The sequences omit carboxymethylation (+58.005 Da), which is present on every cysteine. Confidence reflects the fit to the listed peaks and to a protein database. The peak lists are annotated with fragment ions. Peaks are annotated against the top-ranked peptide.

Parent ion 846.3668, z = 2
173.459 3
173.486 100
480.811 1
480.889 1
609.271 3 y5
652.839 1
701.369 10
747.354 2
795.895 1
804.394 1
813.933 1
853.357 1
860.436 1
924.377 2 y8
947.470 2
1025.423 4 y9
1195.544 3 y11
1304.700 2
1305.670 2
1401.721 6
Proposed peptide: EGFYGLTAEDPFGCK [fairly confident]
Elemental formula: C76H106N16O26S
Precursor error: +0.3 ppm
Cleavages seen: 4 of 14
Measured neutral mass: 1690.719 Da
Order not fixed by the main ion series: E1-Y4, G5-L6, A8-D10, P11-K15

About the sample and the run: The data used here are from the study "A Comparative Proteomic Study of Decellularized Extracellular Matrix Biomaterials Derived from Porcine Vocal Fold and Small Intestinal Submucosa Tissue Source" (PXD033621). The sample under study is from Sus scrofa. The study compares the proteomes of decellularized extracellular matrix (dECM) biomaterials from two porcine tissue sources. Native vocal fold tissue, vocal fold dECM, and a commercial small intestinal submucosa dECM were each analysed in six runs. The sample: material: vocal fold; treatment: native (not decellularized). The protease here was trypsin. Measured on Orbitrap Fusion.